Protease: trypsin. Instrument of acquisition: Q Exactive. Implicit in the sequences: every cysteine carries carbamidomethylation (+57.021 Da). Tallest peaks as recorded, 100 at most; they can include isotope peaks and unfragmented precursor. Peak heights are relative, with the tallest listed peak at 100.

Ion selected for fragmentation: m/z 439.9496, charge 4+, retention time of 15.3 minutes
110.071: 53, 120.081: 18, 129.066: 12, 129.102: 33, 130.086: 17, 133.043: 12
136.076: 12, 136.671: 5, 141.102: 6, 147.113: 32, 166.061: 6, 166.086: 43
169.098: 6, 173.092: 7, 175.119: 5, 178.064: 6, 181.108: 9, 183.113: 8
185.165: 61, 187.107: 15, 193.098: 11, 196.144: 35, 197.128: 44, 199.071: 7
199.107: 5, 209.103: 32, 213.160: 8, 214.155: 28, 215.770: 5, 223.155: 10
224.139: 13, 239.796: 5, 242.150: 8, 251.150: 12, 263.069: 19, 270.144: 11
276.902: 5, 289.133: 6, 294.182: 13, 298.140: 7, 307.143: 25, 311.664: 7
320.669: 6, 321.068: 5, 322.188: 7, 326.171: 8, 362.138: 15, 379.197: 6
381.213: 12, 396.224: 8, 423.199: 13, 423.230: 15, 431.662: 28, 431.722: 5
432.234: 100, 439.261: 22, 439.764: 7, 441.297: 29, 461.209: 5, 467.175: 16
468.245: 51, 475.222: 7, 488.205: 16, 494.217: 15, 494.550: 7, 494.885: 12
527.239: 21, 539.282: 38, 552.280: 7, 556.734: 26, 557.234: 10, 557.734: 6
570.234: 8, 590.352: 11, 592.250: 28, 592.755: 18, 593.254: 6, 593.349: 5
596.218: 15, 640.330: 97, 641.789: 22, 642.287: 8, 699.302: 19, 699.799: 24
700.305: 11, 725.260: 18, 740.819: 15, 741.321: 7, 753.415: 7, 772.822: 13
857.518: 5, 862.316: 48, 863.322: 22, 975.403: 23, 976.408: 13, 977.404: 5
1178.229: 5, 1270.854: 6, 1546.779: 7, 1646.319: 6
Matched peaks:
110.071: immonium H
129.102: y1-H2O
130.086: y1-NH3
133.043: immonium C(cam)
147.113: y1
185.165: a2
213.160: b2
289.133: y2-H2O
307.143: y2
322.188: int AHI
362.138: int VM[Oxidation]D
423.199: int DVAH
431.662: y6++
461.209: int VM[Oxidation]DV
467.175: y3
475.222: b4
488.205: y7++
556.734: y8++
557.234: y8++ 13C
557.734: y8++ 13C2
592.250: y9++
592.755: y9++ 13C
593.254: y9++ 13C2
596.218: y4
641.789: y10++
642.287: y10++ 13C
699.302: y11++
699.799: y11++ 13C
700.305: y11++ 13C2
725.260: y5
740.819: y12-CH4SO++
741.321: y12-CH4SO++ 13C
772.822: y12++
862.316: y6
863.322: y6 13C
975.403: y7
976.408: y7 13C
977.404: y7 13C2
Best match: LVM[Oxidation]DVAHIHEECCK
Match probability: 0.99
Next best: n/a
Formula: C72H117N21O24S3
Monoisotopic mass: 1755.7742 Da
Precursor error: -2.8 ppm
Neutral mass: 1755.769 Da
Residues whose order the peaks leave open: L1-V2